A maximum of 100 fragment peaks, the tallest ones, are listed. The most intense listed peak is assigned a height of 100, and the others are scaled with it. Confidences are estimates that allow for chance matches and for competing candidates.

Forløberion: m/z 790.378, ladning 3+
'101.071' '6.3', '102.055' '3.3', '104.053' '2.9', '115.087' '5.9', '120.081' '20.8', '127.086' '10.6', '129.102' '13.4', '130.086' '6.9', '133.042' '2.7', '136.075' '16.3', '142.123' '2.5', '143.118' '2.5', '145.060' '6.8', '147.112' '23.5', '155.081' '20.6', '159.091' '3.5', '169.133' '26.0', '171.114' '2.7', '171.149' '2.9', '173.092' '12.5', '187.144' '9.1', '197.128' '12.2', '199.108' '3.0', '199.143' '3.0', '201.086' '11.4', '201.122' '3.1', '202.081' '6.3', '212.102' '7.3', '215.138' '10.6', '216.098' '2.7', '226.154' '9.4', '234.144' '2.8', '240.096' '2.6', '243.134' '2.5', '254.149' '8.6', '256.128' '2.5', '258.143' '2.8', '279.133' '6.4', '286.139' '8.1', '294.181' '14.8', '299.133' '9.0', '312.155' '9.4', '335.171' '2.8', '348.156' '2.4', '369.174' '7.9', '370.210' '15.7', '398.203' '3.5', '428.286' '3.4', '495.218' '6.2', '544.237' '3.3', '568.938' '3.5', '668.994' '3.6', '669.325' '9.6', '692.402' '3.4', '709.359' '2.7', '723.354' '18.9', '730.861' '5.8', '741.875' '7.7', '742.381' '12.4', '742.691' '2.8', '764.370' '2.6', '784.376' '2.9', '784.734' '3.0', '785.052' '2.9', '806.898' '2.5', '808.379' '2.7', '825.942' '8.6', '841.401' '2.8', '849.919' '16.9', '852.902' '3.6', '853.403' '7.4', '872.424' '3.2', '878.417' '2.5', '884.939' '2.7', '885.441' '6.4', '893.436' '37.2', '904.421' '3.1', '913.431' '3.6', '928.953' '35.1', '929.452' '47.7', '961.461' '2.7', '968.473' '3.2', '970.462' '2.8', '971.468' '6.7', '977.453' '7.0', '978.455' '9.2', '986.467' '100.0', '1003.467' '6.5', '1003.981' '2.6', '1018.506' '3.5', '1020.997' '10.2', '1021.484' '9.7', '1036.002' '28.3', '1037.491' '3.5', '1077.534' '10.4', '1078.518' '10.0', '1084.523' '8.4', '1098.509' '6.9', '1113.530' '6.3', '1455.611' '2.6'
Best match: SGGPVDASSEYQQELERELFK
Reliability: 0.99
Runners-up: none found
PTMs: none | Elemental formula: C102H157N27O38 | Calculated monoisotopic mass: 2368.1183 Da | Intensity explained: 68% | Bond coverage: 11 of 20 | Source protein: ATP synthase peripheral stalk subunit F6, mitochondrial (ATP5PF, P18859) | Position in protein: 57-77 | Taxon: Homo sapiens | Measured neutral mass: 2368.112 Da | Order not fixed by the main ion series: S1-G2, S9-E10, Y11-E16, R17-L19
Assignments: 101.071 = immonium Q; 102.055 = immonium E; 120.081 = immonium F; 127.086 = int(GP-CO); 129.102 = y1-H2O; 130.086 = y1-NH3; 136.075 = immonium Y; 145.060 = b2; 147.112 = y1; 155.081 = int(GP); 169.133 = int(PV-CO); 197.128 = int(PV); 202.081 = b3; 212.102 = int(GGP); 215.138 = int(EL-CO); 243.134 = int(EL); 254.149 = int(GPV); 286.139 = int(VDA); 294.181 = y2; 299.133 = b4; 312.155 = int(PVD); 369.174 = int(GPVD); 370.210 = a5; 398.203 = b5; 495.218 = b6-H2O; 692.402 = y5; 723.354 = y18^3; 741.875 = y11^2; 742.381 = y11^2 iso1; 784.376 = prec-H2O^3; 841.401 = y13-NH3^2; 849.919 = y13^2; 893.436 = y14^2; 928.953 = y15^2; 929.452 = y15^2 iso1; 977.453 = y16-H2O^2; 986.467 = y16^2; 1036.002 = y17^2; 1084.523 = y18^2

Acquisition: Species of origin: Homo sapiens. Conditions of this sample: material: colorectal tissue, microdissected cells (FFPE); clinical group: normal mucosa. Peptide fragmentation: HCD.